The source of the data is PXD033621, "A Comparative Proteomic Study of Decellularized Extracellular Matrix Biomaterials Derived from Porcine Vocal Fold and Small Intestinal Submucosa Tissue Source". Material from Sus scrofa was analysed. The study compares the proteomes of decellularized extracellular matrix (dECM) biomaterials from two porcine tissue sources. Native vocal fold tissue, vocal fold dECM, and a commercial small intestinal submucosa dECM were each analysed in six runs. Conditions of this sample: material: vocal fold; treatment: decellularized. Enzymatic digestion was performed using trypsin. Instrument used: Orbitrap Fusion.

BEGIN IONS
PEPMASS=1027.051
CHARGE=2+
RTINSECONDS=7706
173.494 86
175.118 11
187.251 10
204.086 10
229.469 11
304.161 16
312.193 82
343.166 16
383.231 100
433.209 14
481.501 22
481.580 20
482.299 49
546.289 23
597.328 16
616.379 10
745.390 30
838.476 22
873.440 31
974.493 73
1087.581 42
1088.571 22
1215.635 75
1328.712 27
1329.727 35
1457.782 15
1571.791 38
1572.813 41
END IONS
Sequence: (+27.99)-IIGAVDQIQLTQAQLEER
Reliability: probable, 90%
Mods: formylation on the N-terminus
Bonds covered: 14 of 17
Neutral mass: 2052.087 Da
Peak annotations: 175.118 [y1], 304.161 [y2], 312.193 [b3], 383.231 [b4], 433.209 [y3], 482.299 [b5], 546.289 [y4], 597.328 [b6], 745.390 [y6], 838.476 [b8], 873.440 [y7], 974.493 [y8], 1087.581 [y9], 1215.635 [y10], 1328.712 [y11], 1329.727 [y11 iso1], 1571.791 [y13]